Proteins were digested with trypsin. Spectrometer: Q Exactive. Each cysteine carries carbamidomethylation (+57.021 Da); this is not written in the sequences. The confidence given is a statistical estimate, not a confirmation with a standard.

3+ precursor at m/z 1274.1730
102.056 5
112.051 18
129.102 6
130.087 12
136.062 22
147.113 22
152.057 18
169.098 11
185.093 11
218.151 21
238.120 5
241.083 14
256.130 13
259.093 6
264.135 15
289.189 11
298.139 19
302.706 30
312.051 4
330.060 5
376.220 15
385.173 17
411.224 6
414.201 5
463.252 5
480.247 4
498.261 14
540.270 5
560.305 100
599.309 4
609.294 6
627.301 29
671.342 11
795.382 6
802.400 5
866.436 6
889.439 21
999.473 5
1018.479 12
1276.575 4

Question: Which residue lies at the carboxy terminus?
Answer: Lysine, i.e. K.

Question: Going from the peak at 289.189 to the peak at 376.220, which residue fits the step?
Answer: It works out to 87.031, which fits serine (S) (residue mass 87.032).

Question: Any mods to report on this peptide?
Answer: No reportable modification.

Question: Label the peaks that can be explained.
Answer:
  147.113 y1
  218.151 y2
  289.189 y3
  376.220 y4
  463.252 y5
  560.305 y6
  802.400 y8
  889.439 y9
  1018.479 y10
  1276.575 y12
  185.093 b2
  256.130 b3
  385.173 b4
  498.261 b5
  627.301 b6
  795.382 b8
  866.436 b9
  129.102 y1-H2O
  130.087 y1-NH3
  671.342 y7-NH3
  238.120 b3-H2O
  480.247 b5-H2O
  609.294 b6-H2O
  599.309 a6
  169.098 internal PA
  241.083 internal EE-H2O
  259.093 internal EE
  298.139 internal PAE
  411.224 internal PAEL
  414.201 internal PSSAA
  540.270 internal PAELE
  102.056 Imm-E

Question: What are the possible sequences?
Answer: SPAELEPAATQNEEEEDDDDDDEEEESNQPSSAAK (confidence 0.99)

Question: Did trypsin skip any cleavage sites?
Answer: No.

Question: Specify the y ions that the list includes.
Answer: y1, y2, y3, y4, y5, y6, y8, y9, y10 and y12.